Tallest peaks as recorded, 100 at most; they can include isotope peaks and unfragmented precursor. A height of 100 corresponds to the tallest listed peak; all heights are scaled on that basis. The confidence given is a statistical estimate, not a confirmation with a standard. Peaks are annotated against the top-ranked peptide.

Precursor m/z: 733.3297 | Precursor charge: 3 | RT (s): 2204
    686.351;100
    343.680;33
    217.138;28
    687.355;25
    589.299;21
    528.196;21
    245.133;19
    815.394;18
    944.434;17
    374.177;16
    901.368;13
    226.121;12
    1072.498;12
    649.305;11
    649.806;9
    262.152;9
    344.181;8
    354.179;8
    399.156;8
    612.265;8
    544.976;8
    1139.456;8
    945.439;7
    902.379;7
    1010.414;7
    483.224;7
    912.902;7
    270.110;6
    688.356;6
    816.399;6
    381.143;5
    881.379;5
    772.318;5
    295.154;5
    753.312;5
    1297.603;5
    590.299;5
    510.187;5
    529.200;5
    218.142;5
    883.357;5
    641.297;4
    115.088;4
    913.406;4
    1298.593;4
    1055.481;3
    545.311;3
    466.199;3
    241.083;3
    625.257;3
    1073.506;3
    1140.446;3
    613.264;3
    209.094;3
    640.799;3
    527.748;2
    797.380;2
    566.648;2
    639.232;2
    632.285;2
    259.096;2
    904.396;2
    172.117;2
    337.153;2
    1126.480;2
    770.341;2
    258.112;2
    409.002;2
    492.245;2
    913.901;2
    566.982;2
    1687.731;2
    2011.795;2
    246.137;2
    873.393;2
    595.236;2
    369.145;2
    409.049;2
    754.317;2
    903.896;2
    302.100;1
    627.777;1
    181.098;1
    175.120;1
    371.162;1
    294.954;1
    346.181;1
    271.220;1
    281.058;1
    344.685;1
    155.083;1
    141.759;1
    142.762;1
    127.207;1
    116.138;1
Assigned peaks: y1 175.120 | y2 262.152 | y4 492.245 | y5 589.299 | y5^2+ 295.154 | y6 686.351 | y6^2+ 343.680 | y7 815.394 | y8 944.434 | y9 1072.498 | y11 1297.603 | y11^2+ 649.305 | y16^2+ 912.902 | b2 245.133 | b3 374.177 | b7 772.318 | b8 901.368 | b10 1126.480 | y7-H2O 797.380 | y9-NH3 1055.481 | y9-H2O^2+ 527.748 | y11-NH3^2+ 640.799 | y16-H2O^2+ 903.896 | y16-NH3^2+ 904.396 | b8-H2O 883.357 | a2 217.138 | a3 346.181 | int. PG 155.083 | int. PQ 226.121 | int. EE-H2O 241.083 | int. QE 258.112 | int. EE 259.096 | int. PGD 270.110 | int. GDE 302.100 | int. PQQ 354.179 | int. EPGD 399.156 | int. EPQQ 483.224 | int. PGDEE 528.196 | int. PQQEE 612.265 | a2 isotope 218.142 | b2 isotope 246.137 | y6^2+ isotope 344.181 | y6^2+ 2nd isotope 344.685 | int. PGDEE isotope 529.200 | y5 isotope 590.299 | int. PQQEE isotope 613.264 | y11^2+ isotope 649.806 | y6 isotope 687.355 | y6 2nd isotope 688.356 | y7 isotope 816.399 | b8 isotope 902.379 | y16^2+ isotope 913.406 | y16^2+ 2nd isotope 913.901 | y8 isotope 945.439 | y9 isotope 1073.506
Call: MLEPGDEEPQQEEPPTESR
Chance of being right: 99%
Mods: none
Species: Homo sapiens
Residues whose order the peaks leave open: M1-L2, P4-E7, P9-Q10, T16-E17

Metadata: The sample derives from Homo sapiens. Fragmentation by HCD.